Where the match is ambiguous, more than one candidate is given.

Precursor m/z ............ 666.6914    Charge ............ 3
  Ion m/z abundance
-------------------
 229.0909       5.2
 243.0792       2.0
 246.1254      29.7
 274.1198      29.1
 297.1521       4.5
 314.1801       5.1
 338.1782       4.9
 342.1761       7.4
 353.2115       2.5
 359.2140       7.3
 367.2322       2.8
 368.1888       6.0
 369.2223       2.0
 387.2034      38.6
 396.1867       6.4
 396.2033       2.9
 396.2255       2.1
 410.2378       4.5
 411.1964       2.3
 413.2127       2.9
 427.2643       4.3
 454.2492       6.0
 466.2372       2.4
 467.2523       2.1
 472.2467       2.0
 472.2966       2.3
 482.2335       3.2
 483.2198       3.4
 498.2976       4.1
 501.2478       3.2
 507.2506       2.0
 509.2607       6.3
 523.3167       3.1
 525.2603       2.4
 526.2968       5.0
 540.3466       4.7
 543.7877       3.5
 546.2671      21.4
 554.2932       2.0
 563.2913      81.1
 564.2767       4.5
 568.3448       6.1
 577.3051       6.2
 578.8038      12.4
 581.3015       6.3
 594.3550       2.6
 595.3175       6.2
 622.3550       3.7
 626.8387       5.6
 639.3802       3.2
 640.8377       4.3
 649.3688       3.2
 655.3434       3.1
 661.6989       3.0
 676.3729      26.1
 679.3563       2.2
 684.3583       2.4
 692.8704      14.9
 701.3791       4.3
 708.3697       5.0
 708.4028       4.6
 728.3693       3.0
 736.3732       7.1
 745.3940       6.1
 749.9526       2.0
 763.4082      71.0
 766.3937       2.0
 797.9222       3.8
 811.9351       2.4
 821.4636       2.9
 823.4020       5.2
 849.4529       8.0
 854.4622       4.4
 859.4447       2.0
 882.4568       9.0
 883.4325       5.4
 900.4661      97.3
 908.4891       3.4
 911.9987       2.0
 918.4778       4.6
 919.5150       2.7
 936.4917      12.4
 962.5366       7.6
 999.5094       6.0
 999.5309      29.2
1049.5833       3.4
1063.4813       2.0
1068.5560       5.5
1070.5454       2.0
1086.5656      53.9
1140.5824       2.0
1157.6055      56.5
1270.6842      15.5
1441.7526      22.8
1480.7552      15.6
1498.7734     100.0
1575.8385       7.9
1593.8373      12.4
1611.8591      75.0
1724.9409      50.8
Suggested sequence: C(cam)LLLGGNLASVHSLPQYR
Chance of being right: 99%
Alternative assignments: none found
PTMs: carbamidomethylation on C1
Elemental formula: C88H144N26O25S
Error: +0.4 ppm
Matched intensity: 78%
Cleavages seen: 16 of 17
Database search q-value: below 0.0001
Order taken from the database: Y17-R18
Assigned peaks: internal-GGN at 229.0909, a2 at 246.1254, b2 at 274.1198, y2 at 338.1782, internal-LGGN at 342.1761, a3 at 359.2140, b3 at 387.2034, internal-SVHS at 411.1964, y3 at 466.2372, y9 2+ at 543.7877, y4-NH3 at 546.2671, y4 at 563.2913, y11-H2O 2+ at 626.8387, y5 at 676.3729, y12-NH3 2+ at 684.3583, y12 2+ at 692.8704, b7 at 728.3693, y6-H2O at 745.3940, y6 at 763.4082, y15-NH3 2+ at 797.9222, y16-NH3 2+ at 854.4622, y7-H2O at 882.4568, y7-NH3 at 883.4325, y7 at 900.4661, y17 2+ at 919.5150, b10 at 999.5309, y9-H2O at 1068.5560, y9 at 1086.5656, y10-NH3 at 1140.5824, y10 at 1157.6055, y11 at 1270.6842, y13 at 1441.7526, y14-H2O at 1480.7552, y14 at 1498.7734, y15-H2O at 1593.8373, y15 at 1611.8591, y16 at 1724.9409

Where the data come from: enzyme=trypsin. The instrument in this experiment was timsTOF Pro.